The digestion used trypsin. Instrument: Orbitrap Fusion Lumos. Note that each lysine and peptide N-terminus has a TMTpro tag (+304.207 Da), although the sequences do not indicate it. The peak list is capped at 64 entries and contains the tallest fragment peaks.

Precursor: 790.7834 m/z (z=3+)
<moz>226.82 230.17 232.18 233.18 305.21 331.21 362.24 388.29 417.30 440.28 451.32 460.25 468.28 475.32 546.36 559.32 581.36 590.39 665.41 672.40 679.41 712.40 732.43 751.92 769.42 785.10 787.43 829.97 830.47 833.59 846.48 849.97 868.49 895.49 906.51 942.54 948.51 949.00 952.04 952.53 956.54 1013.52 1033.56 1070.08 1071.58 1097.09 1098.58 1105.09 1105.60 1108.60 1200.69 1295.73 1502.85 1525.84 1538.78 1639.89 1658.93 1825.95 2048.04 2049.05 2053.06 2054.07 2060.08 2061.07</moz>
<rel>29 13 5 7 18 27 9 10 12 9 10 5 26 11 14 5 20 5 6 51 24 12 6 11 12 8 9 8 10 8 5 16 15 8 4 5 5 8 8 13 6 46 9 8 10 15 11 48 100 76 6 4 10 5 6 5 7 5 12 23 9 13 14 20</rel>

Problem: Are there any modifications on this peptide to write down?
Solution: No.

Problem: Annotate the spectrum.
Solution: 331.21 [y3+]; 460.25 [y4+]; 559.32 [y5+]; 672.40 [y6+]; 787.43 [y7+]; 1013.52 [y9+]; 1502.85 [y11+]; 751.92 [y11++]; 1658.93 [y13+]; 829.97 [y13++]; 895.49 [y14++]; 952.04 [y15++]; 468.28 [b1+]; 581.36 [b2+]; 712.40 [b3+]; 769.42 [b4+]; 868.49 [b5+]; 679.41 [b7++]; 849.97 [b10++]; 906.51 [b11++]; 440.28 [a1+]; 785.10 [p-NH3+++]; 305.21 [whole tag]; 830.47 [y13++ isotope]; 952.53 [y15++ isotope]

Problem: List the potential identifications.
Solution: YLMGVGKPEDLVEGVR (0.99)
Probable co-eluting peptide: GIAWNTQSEMDLLRK (3+), giving 451.32 [y1+]; 475.32 [b2+]; 546.36 [b3+]; 732.43 [b4+]; 833.59 [y4+]; 846.48 [b5+]; 1295.73 [y8+]